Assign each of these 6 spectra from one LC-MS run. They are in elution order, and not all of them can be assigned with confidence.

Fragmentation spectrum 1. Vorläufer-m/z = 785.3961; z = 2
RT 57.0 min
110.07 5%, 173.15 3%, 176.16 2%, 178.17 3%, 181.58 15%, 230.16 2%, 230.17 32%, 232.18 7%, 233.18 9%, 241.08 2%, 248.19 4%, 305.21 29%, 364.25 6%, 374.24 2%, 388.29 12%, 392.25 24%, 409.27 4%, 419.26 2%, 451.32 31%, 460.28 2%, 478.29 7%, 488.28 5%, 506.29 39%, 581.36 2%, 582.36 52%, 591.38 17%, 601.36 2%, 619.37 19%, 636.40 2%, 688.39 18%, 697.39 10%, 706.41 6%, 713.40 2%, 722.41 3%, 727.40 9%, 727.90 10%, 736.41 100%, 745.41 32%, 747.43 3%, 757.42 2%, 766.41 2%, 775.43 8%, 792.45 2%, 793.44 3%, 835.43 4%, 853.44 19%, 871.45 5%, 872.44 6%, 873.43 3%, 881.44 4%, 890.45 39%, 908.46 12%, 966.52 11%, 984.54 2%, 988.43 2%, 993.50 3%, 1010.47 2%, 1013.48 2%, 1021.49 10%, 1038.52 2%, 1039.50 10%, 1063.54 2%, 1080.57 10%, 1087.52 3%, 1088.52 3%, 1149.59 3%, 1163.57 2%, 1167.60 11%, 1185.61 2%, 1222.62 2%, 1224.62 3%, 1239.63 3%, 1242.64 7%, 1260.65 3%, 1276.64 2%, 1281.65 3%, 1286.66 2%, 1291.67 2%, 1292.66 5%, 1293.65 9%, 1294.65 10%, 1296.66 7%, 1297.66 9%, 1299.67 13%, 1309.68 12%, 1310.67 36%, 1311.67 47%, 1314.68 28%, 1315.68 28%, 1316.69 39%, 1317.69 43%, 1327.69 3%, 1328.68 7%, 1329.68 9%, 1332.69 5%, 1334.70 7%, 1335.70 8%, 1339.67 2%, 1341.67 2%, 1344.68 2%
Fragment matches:
m/z 451.32: y1 +K[TMTpro]
m/z 582.36: y2 +M
m/z 697.39: y3 +D
m/z 392.25: b1 +[TMTpro]-S
m/z 506.29: b2 +N
m/z 619.37: b3 +I
m/z 706.41: b4 +S
m/z 988.43: b6 +S[Phospho]D
m/z 766.41: y4-H3PO4
m/z 853.44: y5-H3PO4
m/z 966.52: y6-H3PO4
m/z 1080.57: y7-H3PO4
m/z 488.28: b2-H2O
m/z 601.36: b3-H2O
m/z 688.39: b4-H2O
m/z 775.43: b5-H3PO4
m/z 890.45: b6-H3PO4
m/z 1021.49: b7-H3PO4
m/z 364.25: a1
m/z 478.29: a2
m/z 591.38: a3
m/z 736.41: precursor-H3PO4²⁺
m/z 305.21: cleaved tag
Likeliest peptide: [TMTpro]-SNISS[Phospho]DMK[TMTpro] (confidence 0.95)
Bonds covered: 7 of 7

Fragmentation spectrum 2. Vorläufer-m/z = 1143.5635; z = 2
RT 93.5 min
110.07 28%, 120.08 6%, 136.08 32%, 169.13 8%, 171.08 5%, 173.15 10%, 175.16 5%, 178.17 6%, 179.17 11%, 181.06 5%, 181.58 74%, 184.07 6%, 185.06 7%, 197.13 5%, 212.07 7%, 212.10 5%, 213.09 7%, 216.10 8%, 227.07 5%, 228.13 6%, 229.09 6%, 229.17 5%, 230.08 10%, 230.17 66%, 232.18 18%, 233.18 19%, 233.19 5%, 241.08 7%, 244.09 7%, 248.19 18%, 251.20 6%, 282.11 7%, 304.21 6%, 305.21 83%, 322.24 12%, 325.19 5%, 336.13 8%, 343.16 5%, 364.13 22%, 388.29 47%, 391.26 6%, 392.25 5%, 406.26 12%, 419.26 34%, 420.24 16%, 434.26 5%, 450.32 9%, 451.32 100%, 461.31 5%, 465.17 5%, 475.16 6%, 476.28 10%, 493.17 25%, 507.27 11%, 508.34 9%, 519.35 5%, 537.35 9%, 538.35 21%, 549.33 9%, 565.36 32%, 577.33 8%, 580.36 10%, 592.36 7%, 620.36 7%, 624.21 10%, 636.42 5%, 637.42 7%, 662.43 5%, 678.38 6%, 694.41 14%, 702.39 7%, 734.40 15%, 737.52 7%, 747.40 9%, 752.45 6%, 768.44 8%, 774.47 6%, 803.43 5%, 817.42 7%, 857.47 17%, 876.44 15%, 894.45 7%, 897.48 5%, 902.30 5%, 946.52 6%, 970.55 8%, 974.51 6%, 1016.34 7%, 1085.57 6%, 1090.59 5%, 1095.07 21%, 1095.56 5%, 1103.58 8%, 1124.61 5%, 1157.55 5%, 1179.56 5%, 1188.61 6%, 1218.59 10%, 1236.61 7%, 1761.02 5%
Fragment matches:
m/z 451.32: y1 +K[TMTpro]
m/z 565.36: y2 +N
m/z 694.41: y3 +E
m/z 857.47: y4 +Y
m/z 970.55: y5 +I
m/z 1085.57: y6 +D
m/z 419.26: b1 +[TMTpro]-N
m/z 476.28: b2 +G
m/z 577.33: b3 +T
m/z 678.38: b4 +T
m/z 747.40: b5-H3PO4
m/z 876.44: b6-H3PO4
m/z 1218.59: b9-H3PO4
m/z 391.26: a1
m/z 549.33: a3
m/z 343.16: internal IND
m/z 136.08: imm Y
m/z 305.21: cleaved tag
Likeliest peptide: [TMTpro]-NGTTS[Phospho]EINDIYENK[TMTpro] (confidence 0.95)
Bonds covered: 10 of 13

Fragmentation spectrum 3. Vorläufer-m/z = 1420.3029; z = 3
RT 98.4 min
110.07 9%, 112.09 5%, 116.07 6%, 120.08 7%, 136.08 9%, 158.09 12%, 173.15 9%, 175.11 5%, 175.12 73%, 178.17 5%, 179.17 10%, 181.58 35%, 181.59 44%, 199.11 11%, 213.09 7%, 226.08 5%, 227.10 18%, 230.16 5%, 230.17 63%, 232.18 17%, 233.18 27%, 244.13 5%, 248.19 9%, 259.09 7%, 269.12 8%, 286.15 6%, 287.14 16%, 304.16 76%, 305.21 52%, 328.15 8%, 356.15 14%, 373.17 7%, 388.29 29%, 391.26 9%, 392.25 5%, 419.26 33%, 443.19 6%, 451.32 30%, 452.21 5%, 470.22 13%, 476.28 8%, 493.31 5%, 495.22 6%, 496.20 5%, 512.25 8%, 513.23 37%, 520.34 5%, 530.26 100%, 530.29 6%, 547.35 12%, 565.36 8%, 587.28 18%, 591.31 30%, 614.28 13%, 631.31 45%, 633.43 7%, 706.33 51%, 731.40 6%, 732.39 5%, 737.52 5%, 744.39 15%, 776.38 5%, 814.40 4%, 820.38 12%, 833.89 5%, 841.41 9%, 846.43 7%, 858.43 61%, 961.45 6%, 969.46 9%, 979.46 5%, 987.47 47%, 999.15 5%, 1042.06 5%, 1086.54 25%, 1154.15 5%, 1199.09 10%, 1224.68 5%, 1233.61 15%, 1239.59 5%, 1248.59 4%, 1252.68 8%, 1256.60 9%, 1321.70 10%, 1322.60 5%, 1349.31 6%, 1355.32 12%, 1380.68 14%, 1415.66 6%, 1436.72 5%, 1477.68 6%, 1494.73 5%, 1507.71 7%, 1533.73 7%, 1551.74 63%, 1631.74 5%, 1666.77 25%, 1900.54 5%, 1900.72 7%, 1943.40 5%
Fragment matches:
m/z 175.12: y1 +R
m/z 304.16: y2 +E
m/z 530.26: y4 +PE
m/z 631.31: y5 +T
m/z 744.39: y6 +I
m/z 858.43: y7 +N
m/z 987.47: y8 +E
m/z 1086.54: y9 +V
m/z 1233.61: y10 +F
m/z 1380.68: y11 +F
m/z 1494.73: y12 +N
m/z 1551.74: y13 +G
m/z 776.38: y13²⁺
m/z 1666.77: y14 +D
m/z 833.89: y14²⁺
m/z 419.26: b1 +[TMTpro]-N
m/z 476.28: b2 +G
m/z 591.31: b3 +D
m/z 706.33: b4 +D
m/z 820.38: b5 +N
m/z 1252.68: b6 +K[TMTpro]
m/z 158.09: y1-NH3
m/z 286.15: y2-H2O
m/z 287.14: y2-NH3
m/z 512.25: y4-H2O
m/z 513.23: y4-NH3
m/z 614.28: y5-NH3
m/z 841.41: y7-NH3
m/z 969.46: y8-H2O
m/z 1477.68: y12-NH3
m/z 1533.73: y13-H2O
m/z 1199.09: y18-H3PO4²⁺
m/z 1256.60: y19-H3PO4²⁺
m/z 1321.70: b7-H3PO4
m/z 1436.72: b8-H3PO4
m/z 391.26: a1
m/z 1224.68: a6
m/z 199.11: internal TP
m/z 227.10: internal PE
m/z 259.09: internal EE
m/z 328.15: internal TPE
m/z 356.15: internal PEE
m/z 547.35: internal NK[TMTpro]
m/z 112.09: imm R-NH3
m/z 120.08: imm F
m/z 305.21: cleaved tag
Likeliest peptide: [TMTpro]-NGDDNK[TMTpro]S[Phospho]DDDNK[TMTpro]S[Phospho]DDGNFFVENITPEER (confidence 0.99)
Bonds covered: 19 of 27

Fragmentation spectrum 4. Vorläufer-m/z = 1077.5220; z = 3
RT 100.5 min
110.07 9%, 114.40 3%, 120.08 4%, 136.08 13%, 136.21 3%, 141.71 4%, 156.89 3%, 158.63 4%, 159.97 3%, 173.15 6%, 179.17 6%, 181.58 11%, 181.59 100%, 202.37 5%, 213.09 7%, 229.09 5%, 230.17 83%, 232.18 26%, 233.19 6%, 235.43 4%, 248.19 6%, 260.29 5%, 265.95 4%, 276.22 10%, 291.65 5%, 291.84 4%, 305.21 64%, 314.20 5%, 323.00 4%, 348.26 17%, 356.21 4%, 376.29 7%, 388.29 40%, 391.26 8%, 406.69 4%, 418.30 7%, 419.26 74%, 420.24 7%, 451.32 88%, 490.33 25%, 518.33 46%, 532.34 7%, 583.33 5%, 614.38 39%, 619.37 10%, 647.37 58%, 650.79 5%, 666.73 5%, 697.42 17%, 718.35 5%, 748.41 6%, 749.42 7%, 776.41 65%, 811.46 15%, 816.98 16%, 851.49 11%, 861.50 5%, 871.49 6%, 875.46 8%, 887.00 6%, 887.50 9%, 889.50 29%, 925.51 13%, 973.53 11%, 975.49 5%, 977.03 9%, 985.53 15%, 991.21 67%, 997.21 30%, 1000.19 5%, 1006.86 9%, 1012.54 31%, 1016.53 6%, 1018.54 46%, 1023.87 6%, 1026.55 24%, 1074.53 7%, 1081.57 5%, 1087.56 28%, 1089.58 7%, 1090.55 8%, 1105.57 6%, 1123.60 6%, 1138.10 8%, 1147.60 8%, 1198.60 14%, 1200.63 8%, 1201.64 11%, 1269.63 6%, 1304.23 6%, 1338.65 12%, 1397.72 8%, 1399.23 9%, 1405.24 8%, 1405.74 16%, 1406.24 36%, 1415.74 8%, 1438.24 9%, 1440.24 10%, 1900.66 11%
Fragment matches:
m/z 451.32: y1 +K[TMTpro]
m/z 614.38: y2 +Y
m/z 875.46: y4 +NM[Oxidation]
m/z 1090.55: y6 +TN
m/z 419.26: b1 +[TMTpro]-N
m/z 518.33: b2 +V
m/z 647.37: b3 +E
m/z 776.41: b4 +E
m/z 889.50: b5 +L
m/z 1018.54: b6 +E
m/z 697.42: y3-CH4SO
m/z 811.46: y4-CH4SO
m/z 925.51: y5-CH4SO
m/z 1026.55: y6-CH4SO
m/z 1198.60: y8-CH4SO
m/z 871.49: b5-H2O
m/z 1087.56: b7-H3PO4
m/z 816.98: b9-H3PO4²⁺
m/z 391.26: a1
m/z 490.33: a2
m/z 619.37: a3
m/z 748.41: a4
m/z 861.50: a5
m/z 136.08: imm Y
m/z 305.21: cleaved tag
Likeliest peptide: [TMTpro]-NVEELES[Phospho]LK[TMTpro]S[Phospho]AGDTNNM[Oxidation]YK[TMTpro] (confidence 0.90) / [TMTpro]-NVEELESLK[TMTpro]S[Phospho]AGDT[Phospho]NNM[Oxidation]YK[TMTpro] (confidence 0.05)
The doubt is over which residue is modified.
Bonds covered: 10 of 18

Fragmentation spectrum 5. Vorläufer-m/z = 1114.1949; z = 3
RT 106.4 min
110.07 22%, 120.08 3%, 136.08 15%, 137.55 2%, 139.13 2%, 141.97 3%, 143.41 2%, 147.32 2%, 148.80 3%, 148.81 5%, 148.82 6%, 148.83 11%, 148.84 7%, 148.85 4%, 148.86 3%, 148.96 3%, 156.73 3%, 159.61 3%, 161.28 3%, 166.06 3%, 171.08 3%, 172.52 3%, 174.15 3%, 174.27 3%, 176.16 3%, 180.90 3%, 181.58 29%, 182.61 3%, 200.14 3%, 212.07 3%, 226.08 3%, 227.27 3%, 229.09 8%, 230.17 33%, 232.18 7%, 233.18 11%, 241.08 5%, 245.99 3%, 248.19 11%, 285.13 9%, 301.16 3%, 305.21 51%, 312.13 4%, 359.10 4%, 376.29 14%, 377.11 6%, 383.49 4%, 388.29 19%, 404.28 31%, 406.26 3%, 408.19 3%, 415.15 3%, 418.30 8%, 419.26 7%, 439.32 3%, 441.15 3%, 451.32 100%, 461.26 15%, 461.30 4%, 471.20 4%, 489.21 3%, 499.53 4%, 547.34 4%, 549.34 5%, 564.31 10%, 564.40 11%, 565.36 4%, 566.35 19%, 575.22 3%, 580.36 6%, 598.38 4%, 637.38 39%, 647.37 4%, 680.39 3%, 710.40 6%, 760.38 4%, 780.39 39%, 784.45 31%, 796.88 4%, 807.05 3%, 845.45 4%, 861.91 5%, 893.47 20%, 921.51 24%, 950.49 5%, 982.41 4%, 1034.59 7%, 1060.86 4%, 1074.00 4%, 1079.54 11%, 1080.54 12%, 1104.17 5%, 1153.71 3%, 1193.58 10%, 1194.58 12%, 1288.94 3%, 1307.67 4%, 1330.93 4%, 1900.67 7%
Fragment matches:
m/z 451.32: y1 +K[TMTpro]
m/z 566.35: y2 +D
m/z 637.38: y3 +A
m/z 784.45: y4 +F
m/z 921.51: y5 +H
m/z 461.26: y5²⁺
m/z 1034.59: y6 +I
m/z 404.28: b1 +[TMTpro]-V
m/z 564.31: b2 +C[Carbamidomethyl]
m/z 780.39: b4 +TD
m/z 893.47: b5 +I
m/z 950.49: b6 +G
m/z 1079.54: b7 +E
m/z 1193.58: b8 +N
m/z 376.29: a1
m/z 229.09: internal NN
m/z 285.13: internal HF
m/z 359.10: internal C[Carbamidomethyl]TD-H2O
m/z 377.11: internal C[Carbamidomethyl]TD
m/z 471.20: internal HFAD
m/z 489.21: internal LNNM[Oxidation]
m/z 110.07: imm H
m/z 120.08: imm F
m/z 305.21: cleaved tag
m/z 1080.54: b7+i
m/z 1194.58: b8+i
Likeliest peptide: [TMTpro]-VC[Carbamidomethyl]TDIGENIS[Phospho]DTELNNM[Oxidation]IHFADK[TMTpro] (confidence 0.70) / [TMTpro]-VC[Carbamidomethyl]TDIGENISDT[Phospho]ELNNM[Oxidation]IHFADK[TMTpro] (confidence 0.30)
The doubt is over which residue is modified.

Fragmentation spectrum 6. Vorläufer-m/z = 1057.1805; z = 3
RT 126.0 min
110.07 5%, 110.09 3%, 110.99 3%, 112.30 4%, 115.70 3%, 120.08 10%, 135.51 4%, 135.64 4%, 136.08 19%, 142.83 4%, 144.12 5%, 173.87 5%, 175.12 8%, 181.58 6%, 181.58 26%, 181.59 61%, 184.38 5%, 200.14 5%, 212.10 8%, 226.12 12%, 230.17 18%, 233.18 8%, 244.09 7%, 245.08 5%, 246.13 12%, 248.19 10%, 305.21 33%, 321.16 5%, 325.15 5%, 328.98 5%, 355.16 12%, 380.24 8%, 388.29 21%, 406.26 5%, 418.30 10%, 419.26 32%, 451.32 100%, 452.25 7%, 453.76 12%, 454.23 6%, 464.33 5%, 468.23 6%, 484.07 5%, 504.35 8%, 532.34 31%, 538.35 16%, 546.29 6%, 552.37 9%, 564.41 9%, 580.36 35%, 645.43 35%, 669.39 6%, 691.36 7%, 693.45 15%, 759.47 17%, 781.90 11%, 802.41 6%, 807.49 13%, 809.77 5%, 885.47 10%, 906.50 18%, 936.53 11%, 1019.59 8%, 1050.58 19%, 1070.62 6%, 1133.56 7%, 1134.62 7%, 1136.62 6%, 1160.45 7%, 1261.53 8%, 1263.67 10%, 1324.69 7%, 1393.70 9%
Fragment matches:
m/z 451.32: y1 +K[TMTpro]
m/z 580.36: y2 +E
m/z 693.45: y3 +L
m/z 807.49: y4 +N
m/z 936.53: y5 +E
m/z 1050.58: y6 +N
m/z 419.26: b1 +[TMTpro]-N
m/z 532.34: b2 +I
m/z 645.43: b3 +L
m/z 759.47: b4 +N
m/z 906.50: b5 +M[Oxidation]
m/z 1019.59: b6 +L
m/z 1134.62: b7 +D
m/z 1263.67: b8 +E
m/z 1070.62: b7-CH4SO
m/z 504.35: a2
m/z 305.21: cleaved tag
Likeliest peptide: [TMTpro]-NILNM[Oxidation]LDEETS[Phospho]SVC[Carbamidomethyl]INENLEK[TMTpro] (confidence 0.40) / [TMTpro]-NILNM[Oxidation]LDEETSS[Phospho]VC[Carbamidomethyl]INENLEK[TMTpro] (confidence 0.35) / [TMTpro]-NILNM[Oxidation]LDEET[Phospho]SSVC[Carbamidomethyl]INENLEK[TMTpro] (confidence 0.25)
The doubt is over which residue is modified.

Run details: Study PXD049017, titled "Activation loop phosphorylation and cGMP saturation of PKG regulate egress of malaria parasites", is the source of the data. Sampled organism(s): Plasmodium falciparum 3D7. The sample: strain: 3D7; material: schizonts; treatment: compound 2 for 2 h then washout for 15 min; extract: phosphopeptides (SMOAC TiO2 and Fe-NTA), high pH reversed-phase fraction; tmt mix: PKG-GFP control, pkg T695A and pkg T695E lines (rapamycin treated), 3 biological x 2 technical replicates; fraction: 4. The protease here was trypsin. The spectra come from Orbitrap Eclipse, and fragmentation was by HCD.